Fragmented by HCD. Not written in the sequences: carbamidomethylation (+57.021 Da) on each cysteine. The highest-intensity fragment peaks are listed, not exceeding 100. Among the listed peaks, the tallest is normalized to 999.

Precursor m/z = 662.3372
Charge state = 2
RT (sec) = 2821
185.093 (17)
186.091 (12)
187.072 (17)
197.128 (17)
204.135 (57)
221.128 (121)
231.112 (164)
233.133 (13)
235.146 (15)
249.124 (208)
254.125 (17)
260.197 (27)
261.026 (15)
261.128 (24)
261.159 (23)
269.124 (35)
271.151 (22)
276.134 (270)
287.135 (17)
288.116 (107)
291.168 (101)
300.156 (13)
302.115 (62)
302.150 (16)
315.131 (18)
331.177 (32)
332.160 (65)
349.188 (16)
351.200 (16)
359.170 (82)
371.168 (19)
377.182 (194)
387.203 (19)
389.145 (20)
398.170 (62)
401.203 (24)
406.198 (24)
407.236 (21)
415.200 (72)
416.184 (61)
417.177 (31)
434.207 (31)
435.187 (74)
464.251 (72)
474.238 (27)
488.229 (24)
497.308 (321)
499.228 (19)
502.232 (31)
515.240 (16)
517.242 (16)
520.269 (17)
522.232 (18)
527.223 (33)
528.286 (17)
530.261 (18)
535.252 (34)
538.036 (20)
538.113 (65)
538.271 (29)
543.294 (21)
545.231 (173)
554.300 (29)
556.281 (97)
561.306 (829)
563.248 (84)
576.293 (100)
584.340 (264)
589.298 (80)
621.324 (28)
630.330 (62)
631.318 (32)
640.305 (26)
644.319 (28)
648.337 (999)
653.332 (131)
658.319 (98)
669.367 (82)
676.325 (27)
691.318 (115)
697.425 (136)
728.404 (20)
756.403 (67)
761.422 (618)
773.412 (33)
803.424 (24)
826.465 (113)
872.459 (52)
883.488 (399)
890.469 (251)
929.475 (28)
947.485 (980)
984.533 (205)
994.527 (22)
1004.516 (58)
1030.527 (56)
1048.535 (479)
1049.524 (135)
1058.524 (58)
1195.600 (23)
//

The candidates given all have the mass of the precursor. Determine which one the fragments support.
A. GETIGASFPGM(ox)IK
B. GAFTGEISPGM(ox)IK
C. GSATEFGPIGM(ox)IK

Option B: GAFTGEISPGM(ox)IK.

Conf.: 0.99
Fragment annotation:
648.337,y6
947.485,y9
561.306,y5
761.422,y7
1048.535,y10
883.488,y9-CH4SO
497.308,y5-CH4SO
276.134,b3
584.340,y6-CH4SO
890.469,y8
249.124,internal FT
984.533,y10-CH4SO
377.182,b4
545.231,b6-H2O
231.112,internal FT-H2O
697.425,y7-CH4SO
653.332,precursor-H2O^2
221.128,internal FT-CO
826.465,y8-CH4SO
658.319,b7-H2O
563.248,b6
359.170,b4-H2O
589.298,y11-H2O^2
435.187,internal FTGE
464.251,y4
415.200,internal PGM(ox)I
302.115,internal PGM(ox)
630.330,y6-H2O
1030.527,y10-H2O
872.459,y8-H2O
535.252,a6
631.318,y6-NH3
434.207,b5
929.475,y9-H2O
260.197,y2
676.325,b7
401.203,internal TGEI
261.128,internal M(ox)I
1195.600,y11
407.236,y3
185.093,internal SP
187.072,internal GE
349.188,a4
300.156,internal GEI
233.133,internal M(ox)I-CO